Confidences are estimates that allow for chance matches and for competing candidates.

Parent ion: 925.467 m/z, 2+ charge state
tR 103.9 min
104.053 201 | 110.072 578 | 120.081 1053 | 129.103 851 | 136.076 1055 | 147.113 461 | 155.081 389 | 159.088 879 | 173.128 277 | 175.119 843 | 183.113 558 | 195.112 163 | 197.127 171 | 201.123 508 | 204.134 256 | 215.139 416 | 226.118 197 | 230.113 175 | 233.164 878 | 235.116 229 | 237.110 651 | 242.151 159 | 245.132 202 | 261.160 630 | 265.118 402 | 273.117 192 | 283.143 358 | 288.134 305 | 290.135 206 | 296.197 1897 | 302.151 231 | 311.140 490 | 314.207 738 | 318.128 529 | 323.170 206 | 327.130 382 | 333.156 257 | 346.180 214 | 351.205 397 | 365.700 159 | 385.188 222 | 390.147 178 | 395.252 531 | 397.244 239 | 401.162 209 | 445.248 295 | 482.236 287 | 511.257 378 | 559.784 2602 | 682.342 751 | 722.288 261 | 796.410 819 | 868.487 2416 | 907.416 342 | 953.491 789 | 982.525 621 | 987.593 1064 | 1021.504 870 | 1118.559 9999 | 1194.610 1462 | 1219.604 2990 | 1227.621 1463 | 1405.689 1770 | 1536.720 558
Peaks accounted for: 175.119 -> y1 +R; 482.236 -> y4 +SGY; 1021.504 -> y9; 511.257 -> y9^2; 1118.559 -> y10 +P; 559.784 -> y10^2; 1219.604 -> y11 +T; 1405.689 -> y12 +W; 1536.720 -> y13 +M; 201.123 -> b2 +VT; 314.207 -> b3 +I; 445.248 -> b4 +M; 183.113 -> b2-H2O; 296.197 -> b3-H2O; 173.128 -> a2; 195.112 -> internal-PP; 197.127 -> internal-TI-H2O; 215.139 -> internal-TI; 226.118 -> internal-PQ; 245.132 -> internal-IM; 288.134 -> internal-WT; 290.135 -> internal-MW-CO; 318.128 -> internal-MW; 323.170 -> internal-PPQ; 346.180 -> internal-TIM; 385.188 -> internal-WTP; 104.053 -> M immonium; 136.076 -> Y immonium
Best hit: VTIMWTPPQSQVSGYR, 0.99
Mods: none; Molecular formula: C83H128N22O24S; Monoisotopic mass: 1848.9193 Da; Bonds covered: 8 of 15; Precursor neutral mass: 1848.919 Da; Order taken from the database: V1-T2, P8-V12, S13-Y15

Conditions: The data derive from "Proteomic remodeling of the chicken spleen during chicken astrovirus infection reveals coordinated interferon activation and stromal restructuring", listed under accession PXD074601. The origin of the sample is Gallus gallus. Recorded for this sample: strain: specific-pathogen-free White Leghorn; material: spleen; time: 4 days post-infection. Protein digestion was performed with trypsin. Instrument of acquisition: Q Exactive.